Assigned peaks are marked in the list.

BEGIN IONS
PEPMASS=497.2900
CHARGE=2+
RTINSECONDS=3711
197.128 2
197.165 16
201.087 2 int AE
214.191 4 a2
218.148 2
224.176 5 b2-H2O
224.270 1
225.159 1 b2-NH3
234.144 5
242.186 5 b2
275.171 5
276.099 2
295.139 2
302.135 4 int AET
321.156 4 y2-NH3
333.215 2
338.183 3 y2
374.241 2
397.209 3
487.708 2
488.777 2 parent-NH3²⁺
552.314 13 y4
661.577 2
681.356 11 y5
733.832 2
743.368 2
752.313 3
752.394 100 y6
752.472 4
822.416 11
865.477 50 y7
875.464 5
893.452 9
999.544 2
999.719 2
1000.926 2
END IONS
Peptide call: KIAETIYR (almost certain)
Chemical formula: C45H76N12O13 | Mass error: -0.0 ppm | Matched intensity: 71% | Cleavages seen: 5 of 7 | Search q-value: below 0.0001 | Taxon: Chlorobaculum tepidum | Measured neutral mass: 992.565 Da

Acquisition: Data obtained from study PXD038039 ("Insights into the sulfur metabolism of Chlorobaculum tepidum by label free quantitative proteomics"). Material from Chlorobaculum tepidum TLS was analysed. Conditions of this sample: material: whole cell lysate; time: 40 hours post incubation. The digestion used trypsin. Spectra were acquired by HCD fragmentation.